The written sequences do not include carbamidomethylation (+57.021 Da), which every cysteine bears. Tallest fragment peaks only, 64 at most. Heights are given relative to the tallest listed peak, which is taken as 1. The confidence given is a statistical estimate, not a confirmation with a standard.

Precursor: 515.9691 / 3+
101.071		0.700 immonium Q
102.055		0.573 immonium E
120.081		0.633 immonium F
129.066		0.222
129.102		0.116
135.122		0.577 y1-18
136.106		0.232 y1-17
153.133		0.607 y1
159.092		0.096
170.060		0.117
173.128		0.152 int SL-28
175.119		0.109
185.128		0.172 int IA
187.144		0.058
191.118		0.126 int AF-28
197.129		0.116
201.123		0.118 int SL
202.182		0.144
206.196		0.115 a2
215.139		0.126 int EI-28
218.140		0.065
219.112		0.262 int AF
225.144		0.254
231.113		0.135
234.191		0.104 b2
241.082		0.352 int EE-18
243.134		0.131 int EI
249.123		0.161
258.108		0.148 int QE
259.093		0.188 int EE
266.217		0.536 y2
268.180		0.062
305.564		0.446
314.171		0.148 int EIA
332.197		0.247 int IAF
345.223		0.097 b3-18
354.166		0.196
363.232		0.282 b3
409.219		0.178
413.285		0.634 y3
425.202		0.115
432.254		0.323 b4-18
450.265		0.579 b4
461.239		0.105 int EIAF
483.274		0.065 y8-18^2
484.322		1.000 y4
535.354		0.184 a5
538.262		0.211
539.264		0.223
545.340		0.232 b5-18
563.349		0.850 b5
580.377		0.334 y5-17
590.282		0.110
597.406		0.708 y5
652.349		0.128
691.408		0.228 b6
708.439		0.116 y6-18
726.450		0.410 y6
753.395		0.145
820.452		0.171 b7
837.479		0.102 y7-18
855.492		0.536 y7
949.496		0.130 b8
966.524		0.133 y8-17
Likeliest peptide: K(+6)VESLQEEIAFLK(+6)
Match probability: 0.99
Mods: a heavy SILAC label on K1 and a heavy SILAC label on K13
Molecular formula: C58[13C]12H116N16O22
Calculated monoisotopic mass: 1544.8853 Da
Explained intensity: 80%
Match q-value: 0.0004
Source protein: Vimentin (Vim, P20152)
Residues: 223-235
Order not fixed by the main ion series: K1-V2

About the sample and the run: Origin (species): Mus musculus. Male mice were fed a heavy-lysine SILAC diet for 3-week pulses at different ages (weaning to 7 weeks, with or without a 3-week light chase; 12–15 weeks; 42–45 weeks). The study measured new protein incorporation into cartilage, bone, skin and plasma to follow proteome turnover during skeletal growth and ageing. Experimental condition: treatment: pulsed SILAC heavy lysine diet. The proteins underwent trypsin digestion. The method of fragmentation was HCD.